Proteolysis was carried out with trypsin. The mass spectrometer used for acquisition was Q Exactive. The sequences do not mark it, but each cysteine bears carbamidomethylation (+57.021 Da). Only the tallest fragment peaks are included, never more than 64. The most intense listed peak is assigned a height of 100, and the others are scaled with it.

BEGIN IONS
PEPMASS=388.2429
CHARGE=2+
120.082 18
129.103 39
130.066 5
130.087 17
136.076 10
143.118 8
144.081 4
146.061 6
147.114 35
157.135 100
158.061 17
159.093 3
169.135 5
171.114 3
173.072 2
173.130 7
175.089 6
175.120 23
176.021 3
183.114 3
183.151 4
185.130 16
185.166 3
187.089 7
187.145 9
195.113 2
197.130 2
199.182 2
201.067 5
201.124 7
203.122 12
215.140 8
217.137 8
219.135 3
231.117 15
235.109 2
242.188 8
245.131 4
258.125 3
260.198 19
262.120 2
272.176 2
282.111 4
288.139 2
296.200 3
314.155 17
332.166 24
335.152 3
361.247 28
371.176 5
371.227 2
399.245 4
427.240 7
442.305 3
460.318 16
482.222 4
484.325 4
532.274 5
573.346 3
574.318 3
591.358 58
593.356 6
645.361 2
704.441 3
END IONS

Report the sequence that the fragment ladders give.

The uncharged mass of the precursor at m/z 388.2429 (2+) is 774.471 Da.

With water plus a proton (19.018) as the starting point, the y ladder from the C-terminus reads:
y1 147.114: +128.096 = K
y2 260.198: +113.084 = L/I
y3 361.247: +101.049 = T
y4 460.318: +99.071 = V
y5 591.358: +131.040 = M
y6 704.441: +113.083 = L/I
From: last y ion; to: whole peptide (MH+); difference: 71.04 = A

Result: AIMVTLK, 774.467 Da (calculated). Caveat: nothing in these steps tells L from I.

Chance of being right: 99%
Ions assigned: y1-H2O 129.103; y1-NH3 130.087; y1 147.114; a2 157.135; int(VT-CO) 173.130; int(VT-H2O) 183.114; b2 185.130; int(TL-CO) 187.145; int(TL-H2O) 197.130; int(VT) 201.124; int(MV-CO) 203.122; int(TL) 215.140; int(MV) 231.117; y2-H2O 242.188; y2 260.198; int(MVT-H2O) 314.155; int(MVT) 332.166; y3 361.247; y4-H2O 442.305; y4 460.318; y5-H2O 573.346; y5 591.358; y6 704.441